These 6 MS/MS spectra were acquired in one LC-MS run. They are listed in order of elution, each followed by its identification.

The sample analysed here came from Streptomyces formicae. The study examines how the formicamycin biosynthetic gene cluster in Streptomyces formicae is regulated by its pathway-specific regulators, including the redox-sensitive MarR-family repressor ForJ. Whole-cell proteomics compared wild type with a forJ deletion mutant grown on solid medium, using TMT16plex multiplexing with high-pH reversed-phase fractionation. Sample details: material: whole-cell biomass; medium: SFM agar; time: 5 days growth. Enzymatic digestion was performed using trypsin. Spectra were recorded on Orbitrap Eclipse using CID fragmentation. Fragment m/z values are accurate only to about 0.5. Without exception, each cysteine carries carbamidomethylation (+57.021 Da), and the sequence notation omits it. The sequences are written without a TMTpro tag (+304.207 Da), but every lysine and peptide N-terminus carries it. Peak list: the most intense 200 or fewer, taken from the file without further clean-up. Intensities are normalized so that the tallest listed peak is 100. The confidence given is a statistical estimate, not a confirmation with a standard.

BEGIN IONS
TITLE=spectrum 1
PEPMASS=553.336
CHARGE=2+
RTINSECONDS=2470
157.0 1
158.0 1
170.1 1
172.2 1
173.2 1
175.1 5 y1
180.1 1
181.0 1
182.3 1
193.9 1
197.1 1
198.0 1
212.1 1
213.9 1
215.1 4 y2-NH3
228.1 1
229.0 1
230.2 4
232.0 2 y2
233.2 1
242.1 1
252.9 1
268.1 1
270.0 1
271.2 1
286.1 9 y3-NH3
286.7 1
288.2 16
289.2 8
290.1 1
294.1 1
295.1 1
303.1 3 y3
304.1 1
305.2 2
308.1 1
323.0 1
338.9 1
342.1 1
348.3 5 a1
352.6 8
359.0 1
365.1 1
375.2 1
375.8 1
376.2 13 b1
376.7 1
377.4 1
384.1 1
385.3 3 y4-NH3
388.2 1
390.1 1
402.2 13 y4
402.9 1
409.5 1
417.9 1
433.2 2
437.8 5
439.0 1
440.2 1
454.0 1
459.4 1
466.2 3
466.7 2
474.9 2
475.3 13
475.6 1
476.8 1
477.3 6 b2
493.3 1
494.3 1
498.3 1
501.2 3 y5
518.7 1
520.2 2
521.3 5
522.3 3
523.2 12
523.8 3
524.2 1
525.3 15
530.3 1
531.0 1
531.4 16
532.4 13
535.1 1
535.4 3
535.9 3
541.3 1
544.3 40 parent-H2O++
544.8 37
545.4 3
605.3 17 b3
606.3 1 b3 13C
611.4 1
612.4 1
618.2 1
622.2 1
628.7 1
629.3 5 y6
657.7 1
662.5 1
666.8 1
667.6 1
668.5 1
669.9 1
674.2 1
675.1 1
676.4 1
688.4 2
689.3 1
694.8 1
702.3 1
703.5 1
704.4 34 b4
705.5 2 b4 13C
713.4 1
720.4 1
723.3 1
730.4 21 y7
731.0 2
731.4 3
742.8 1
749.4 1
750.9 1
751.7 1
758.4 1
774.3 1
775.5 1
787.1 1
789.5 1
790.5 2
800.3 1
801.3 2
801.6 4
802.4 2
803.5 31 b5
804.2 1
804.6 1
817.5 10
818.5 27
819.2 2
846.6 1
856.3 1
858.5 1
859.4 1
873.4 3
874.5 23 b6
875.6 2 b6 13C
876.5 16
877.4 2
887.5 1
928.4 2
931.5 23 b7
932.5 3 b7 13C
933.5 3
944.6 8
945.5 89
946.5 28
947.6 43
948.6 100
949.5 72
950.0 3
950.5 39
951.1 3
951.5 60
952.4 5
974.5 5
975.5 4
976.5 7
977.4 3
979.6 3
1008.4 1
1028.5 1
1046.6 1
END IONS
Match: ATQVVAGR
Conf.: 99%
Elemental formula: C41[13C]7H85N13[15N]2O14
Monoisotopic mass: 1104.6576 Da
Share of listed intensity explained: 25%
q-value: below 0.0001
From protein: Putative transcriptional regulator (KY5_3559c, A0A291QAQ6)
Stretches of unproven order: none

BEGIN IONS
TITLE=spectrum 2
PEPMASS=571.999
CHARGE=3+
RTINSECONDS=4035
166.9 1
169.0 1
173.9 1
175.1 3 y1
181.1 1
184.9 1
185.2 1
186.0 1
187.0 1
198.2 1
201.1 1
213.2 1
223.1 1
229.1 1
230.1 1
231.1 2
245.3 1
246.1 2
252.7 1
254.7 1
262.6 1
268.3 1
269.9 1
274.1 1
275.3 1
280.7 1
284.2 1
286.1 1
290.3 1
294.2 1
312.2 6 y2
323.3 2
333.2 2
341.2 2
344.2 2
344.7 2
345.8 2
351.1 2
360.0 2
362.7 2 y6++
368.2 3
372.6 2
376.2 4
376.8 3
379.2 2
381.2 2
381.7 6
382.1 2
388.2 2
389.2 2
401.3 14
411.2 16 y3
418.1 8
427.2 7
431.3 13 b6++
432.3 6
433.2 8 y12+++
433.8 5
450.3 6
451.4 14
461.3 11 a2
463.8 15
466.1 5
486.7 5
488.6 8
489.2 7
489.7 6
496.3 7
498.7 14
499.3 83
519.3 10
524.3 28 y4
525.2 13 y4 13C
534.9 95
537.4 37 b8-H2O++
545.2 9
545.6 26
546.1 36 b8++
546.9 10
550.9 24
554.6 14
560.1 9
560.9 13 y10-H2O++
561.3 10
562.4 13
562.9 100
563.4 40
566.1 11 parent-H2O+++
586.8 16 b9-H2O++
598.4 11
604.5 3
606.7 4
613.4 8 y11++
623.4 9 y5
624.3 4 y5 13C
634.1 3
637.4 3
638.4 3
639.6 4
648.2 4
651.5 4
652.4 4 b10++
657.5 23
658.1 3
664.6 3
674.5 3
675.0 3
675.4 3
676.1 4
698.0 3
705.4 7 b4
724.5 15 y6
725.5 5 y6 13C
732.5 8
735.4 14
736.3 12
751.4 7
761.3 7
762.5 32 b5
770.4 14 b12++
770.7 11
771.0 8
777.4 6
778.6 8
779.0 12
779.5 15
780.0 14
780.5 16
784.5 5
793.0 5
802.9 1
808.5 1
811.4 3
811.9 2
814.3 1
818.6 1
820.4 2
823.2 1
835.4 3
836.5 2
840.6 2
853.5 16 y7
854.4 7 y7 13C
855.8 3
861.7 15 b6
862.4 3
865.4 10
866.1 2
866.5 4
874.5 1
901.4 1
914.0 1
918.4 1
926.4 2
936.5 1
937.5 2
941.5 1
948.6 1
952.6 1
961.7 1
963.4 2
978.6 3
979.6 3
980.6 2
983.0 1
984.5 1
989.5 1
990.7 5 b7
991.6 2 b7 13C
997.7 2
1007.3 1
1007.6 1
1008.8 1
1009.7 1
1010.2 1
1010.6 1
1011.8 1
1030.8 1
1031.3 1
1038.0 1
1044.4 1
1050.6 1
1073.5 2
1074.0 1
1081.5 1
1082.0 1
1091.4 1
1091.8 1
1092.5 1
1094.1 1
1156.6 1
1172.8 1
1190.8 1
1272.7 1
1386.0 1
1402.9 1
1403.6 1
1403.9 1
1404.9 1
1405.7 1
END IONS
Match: LASEGVETVIVHR
Conf.: 99%
Elemental formula: C69[13C]7H129N19[15N]2O23
Monoisotopic mass: 1712.9746 Da
Share of listed intensity explained: 27%
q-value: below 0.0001
From protein: Hypothetical ATP-binding protein UPF0042, contains P-loop (KY5_1875c, A0A291Q5Y4)
Stretches of unproven order: S3-E4

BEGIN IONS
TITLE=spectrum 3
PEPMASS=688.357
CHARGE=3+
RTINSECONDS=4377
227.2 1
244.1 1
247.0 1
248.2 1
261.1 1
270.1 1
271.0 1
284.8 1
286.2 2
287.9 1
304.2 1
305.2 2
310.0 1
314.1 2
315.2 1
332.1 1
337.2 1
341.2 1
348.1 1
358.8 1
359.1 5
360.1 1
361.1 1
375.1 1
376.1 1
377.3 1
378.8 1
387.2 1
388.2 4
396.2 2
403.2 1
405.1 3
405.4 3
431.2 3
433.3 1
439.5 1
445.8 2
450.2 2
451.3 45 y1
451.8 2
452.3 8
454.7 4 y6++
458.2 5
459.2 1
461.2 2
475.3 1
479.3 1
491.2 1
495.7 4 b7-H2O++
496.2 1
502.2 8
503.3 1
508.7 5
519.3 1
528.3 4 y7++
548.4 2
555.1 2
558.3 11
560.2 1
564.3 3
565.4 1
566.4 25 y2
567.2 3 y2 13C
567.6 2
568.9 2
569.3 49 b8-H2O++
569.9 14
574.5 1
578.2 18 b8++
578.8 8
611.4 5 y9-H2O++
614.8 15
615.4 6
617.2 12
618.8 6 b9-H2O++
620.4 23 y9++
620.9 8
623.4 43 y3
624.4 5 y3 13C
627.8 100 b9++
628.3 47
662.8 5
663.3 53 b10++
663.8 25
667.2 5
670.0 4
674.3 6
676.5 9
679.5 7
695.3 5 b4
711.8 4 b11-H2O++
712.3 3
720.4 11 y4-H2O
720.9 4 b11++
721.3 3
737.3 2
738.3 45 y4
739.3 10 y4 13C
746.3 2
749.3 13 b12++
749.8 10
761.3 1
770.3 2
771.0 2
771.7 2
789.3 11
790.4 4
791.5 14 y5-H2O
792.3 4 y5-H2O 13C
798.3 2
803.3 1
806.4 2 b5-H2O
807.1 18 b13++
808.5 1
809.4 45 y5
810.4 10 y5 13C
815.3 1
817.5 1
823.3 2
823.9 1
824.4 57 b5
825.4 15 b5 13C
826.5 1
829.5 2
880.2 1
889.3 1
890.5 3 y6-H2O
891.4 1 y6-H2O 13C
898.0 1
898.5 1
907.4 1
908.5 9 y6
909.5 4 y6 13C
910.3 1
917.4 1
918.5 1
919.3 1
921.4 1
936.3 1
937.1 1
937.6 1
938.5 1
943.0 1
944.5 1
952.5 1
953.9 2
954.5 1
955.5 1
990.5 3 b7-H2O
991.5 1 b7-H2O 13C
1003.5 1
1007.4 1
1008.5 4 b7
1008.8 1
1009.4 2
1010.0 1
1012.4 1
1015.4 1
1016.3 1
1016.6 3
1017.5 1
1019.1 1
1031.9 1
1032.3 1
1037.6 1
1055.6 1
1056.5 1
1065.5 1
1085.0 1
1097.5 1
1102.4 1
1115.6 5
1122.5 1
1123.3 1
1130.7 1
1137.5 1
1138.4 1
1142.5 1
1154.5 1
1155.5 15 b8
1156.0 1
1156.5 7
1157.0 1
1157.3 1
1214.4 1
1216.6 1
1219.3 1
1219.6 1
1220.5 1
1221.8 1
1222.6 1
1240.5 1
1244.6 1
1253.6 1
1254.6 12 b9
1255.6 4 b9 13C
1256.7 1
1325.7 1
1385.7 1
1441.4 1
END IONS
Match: GEGFEPSFVADGDK
Conf.: 99%
Elemental formula: C80[13C]14H141N17[15N]4O30
Monoisotopic mass: 2062.0504 Da
Share of listed intensity explained: 64%
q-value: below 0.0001
Stretches of unproven order: G1-F4, P6-S7

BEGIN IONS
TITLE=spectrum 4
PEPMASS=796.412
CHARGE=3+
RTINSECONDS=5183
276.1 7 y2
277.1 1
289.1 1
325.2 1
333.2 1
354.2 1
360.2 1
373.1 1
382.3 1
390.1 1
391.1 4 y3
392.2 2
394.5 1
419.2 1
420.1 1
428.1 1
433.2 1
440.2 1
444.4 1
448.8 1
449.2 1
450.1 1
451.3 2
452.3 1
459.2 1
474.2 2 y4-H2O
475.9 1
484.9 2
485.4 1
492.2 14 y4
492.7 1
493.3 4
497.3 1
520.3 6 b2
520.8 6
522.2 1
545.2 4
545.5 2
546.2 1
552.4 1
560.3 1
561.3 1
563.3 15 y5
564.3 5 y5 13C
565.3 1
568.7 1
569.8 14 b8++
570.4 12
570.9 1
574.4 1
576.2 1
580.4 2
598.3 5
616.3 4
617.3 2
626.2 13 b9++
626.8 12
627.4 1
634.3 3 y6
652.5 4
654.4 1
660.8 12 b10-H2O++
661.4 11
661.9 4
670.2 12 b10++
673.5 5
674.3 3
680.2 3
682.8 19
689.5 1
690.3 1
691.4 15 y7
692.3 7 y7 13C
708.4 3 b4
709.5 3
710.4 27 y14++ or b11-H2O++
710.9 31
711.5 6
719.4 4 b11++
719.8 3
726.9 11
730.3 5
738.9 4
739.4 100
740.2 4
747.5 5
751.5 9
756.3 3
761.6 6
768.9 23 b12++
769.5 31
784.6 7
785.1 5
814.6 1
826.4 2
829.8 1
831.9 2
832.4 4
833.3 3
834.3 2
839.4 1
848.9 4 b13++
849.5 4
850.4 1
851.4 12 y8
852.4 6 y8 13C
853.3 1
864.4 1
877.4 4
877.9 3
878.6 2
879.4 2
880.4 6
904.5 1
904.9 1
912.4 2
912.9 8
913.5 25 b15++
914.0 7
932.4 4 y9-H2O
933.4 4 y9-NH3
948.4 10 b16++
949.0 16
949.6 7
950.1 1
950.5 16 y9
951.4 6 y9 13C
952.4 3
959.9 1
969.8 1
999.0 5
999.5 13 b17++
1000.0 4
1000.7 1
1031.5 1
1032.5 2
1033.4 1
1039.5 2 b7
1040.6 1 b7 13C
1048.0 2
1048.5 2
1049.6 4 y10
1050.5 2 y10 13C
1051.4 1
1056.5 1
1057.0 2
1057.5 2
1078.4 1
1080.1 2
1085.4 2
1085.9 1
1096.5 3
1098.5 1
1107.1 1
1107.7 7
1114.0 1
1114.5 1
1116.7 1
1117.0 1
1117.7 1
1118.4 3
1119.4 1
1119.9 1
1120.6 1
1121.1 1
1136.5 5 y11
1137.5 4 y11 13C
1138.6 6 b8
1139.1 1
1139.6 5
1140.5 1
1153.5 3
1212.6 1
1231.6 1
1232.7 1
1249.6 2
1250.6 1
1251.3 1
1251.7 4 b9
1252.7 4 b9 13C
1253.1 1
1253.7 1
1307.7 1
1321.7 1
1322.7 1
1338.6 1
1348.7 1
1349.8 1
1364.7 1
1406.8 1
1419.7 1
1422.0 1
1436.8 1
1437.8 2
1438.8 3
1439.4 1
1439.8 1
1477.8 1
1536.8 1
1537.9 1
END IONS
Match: NTTSPYAVISVVCGAATDTR
Conf.: 99%
Elemental formula: C95[13C]7H168N26[15N]2O35S
Monoisotopic mass: 2386.2123 Da
Share of listed intensity explained: 37%
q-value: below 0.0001
From protein: Parallel beta-helix repeat (KY5_3676, A0A291QB51)
Stretches of unproven order: N1-T2, T3-S4, P5-A7, T19-R20

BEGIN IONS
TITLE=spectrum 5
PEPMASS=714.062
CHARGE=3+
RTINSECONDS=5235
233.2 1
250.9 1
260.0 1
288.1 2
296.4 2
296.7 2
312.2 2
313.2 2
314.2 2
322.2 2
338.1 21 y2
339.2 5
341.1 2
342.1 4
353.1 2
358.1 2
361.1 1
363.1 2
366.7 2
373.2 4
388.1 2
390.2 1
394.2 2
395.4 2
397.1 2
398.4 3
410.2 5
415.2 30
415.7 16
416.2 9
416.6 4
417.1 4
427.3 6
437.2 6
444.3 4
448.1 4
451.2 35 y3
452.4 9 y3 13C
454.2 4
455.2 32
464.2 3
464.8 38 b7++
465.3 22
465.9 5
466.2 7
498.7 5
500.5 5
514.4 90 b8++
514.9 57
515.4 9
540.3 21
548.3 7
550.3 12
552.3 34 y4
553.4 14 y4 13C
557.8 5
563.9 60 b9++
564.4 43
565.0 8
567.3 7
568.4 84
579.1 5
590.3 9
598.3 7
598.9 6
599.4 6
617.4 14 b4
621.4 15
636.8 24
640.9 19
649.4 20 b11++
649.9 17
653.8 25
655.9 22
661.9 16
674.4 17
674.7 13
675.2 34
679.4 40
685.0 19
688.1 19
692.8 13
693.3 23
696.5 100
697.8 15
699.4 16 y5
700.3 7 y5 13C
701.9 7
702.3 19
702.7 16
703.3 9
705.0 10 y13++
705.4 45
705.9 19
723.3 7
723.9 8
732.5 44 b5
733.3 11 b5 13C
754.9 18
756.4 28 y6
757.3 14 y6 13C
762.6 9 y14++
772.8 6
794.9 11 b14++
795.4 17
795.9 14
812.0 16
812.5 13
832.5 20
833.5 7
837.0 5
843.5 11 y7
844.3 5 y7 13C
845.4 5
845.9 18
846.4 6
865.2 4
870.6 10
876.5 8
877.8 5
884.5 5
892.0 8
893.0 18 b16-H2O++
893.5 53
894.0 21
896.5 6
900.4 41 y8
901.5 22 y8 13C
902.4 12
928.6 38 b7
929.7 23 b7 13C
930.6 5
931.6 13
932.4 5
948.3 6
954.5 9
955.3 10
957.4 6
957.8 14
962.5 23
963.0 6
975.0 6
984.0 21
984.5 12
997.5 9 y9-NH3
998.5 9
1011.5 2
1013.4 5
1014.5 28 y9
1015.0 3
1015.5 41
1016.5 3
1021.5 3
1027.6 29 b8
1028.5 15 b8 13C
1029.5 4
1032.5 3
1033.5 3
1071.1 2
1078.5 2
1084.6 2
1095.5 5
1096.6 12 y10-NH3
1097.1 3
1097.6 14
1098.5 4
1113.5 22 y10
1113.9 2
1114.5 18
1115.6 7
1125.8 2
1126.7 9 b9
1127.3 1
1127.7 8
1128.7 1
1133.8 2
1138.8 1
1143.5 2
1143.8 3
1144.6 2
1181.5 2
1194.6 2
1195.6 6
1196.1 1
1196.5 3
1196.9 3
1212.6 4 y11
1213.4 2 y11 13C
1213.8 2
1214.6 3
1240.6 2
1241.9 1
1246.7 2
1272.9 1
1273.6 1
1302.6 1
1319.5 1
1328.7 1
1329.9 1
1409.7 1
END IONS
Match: AGALDPVVVNGSGFTLYR
Conf.: 99%
Elemental formula: C91[13C]7H155N23[15N]2O28
Monoisotopic mass: 2139.1649 Da
Share of listed intensity explained: 32%
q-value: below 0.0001
From protein: Orf21, putative lipoprotein (KY5_7654c, A0A291QM97)
Stretches of unproven order: A1-L4, P6-V7, Y17-R18

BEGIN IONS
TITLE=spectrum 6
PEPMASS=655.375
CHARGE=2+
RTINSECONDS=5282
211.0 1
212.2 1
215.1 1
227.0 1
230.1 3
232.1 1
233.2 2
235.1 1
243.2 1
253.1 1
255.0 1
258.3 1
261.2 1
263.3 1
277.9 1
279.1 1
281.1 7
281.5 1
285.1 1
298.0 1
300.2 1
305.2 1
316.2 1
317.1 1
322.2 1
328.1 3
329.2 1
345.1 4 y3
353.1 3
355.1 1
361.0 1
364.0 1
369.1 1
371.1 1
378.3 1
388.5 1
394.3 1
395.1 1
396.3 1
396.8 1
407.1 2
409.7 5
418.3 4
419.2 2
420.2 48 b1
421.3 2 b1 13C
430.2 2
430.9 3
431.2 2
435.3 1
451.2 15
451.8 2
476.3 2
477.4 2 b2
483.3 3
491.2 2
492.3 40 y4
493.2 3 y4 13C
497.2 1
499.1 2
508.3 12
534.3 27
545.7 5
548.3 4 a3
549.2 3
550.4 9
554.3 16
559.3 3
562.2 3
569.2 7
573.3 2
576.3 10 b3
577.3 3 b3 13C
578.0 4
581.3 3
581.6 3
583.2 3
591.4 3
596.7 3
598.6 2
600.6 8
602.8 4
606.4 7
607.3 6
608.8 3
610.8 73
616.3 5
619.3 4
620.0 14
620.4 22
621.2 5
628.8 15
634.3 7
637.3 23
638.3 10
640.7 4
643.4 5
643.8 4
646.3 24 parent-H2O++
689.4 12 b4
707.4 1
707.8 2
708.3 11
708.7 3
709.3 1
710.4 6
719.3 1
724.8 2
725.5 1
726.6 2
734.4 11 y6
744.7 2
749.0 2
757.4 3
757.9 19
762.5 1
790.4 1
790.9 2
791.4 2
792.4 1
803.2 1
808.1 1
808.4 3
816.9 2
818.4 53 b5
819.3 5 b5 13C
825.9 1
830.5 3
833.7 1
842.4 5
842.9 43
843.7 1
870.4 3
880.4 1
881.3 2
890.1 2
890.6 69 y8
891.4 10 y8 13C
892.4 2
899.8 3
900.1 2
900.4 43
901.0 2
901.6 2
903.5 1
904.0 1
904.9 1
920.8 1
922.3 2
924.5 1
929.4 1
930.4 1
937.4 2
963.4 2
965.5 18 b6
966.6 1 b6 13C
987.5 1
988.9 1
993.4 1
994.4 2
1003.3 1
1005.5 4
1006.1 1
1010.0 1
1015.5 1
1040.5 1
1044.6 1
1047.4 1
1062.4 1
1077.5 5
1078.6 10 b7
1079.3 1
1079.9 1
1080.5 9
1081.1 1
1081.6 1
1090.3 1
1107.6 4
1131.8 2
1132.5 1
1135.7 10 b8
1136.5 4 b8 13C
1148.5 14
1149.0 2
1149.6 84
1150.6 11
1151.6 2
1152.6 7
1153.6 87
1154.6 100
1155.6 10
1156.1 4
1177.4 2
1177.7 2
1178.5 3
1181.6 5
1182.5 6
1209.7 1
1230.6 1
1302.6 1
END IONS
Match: DGVLEFLGR
Conf.: 99%
Elemental formula: C53[13C]7H97N13[15N]2O17
Monoisotopic mass: 1308.7362 Da
Share of listed intensity explained: 26%
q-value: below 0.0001
Stretches of unproven order: none